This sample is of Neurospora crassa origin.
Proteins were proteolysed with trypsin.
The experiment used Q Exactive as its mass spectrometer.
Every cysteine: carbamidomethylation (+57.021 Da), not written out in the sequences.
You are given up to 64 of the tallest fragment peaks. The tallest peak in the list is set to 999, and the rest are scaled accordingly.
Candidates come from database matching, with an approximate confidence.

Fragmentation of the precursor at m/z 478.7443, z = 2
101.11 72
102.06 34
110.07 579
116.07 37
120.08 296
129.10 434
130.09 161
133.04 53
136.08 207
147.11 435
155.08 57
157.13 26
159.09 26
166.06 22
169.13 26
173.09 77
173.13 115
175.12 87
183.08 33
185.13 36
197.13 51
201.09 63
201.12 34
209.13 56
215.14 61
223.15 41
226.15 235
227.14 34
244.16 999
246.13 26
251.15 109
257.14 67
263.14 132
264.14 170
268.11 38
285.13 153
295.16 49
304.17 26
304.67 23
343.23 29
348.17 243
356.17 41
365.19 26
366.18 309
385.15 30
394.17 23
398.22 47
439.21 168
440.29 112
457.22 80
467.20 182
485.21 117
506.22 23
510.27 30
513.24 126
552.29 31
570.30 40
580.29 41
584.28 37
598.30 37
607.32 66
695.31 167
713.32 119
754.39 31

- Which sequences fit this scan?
  1. EAFHLDPK (very high)

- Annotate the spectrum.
  K immonium (101.11), a1 (102.06), H immonium (110.07), F immonium (120.08), y1-H2O (129.10), y1-NH3 (130.09), y1 (147.11), a2 (173.09), b2-H2O (183.08), b2 (201.09), int(HL-CO) (223.15), y2-H2O (226.15), y2-NH3 (227.14), y2 (244.16), int(HL) (251.15), int(FH-CO) (257.14), int(FH) (285.13), b6-H2O²⁺ (348.17), int(AFH) (356.17), int(HLD) (366.18), int(FHL) (398.22), a4 (457.22), b4-H2O (467.20), b4 (485.21), int(FHLD) (513.24), a5 (570.30), b5-H2O (580.29), b5 (598.30), b6-H2O (695.31), b6 (713.32)

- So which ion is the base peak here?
  m/z 244.16 is y2: the last 2 residues (PK), charge 1+.

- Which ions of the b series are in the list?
  b2, b4, b5 and b6.

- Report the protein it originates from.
  Serine hydroxymethyltransferase, cytosolic (for, P34898), residues 94 to 101.

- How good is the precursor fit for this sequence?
  The mass error is -2.4 ppm, as the calculated m/z is 478.7454.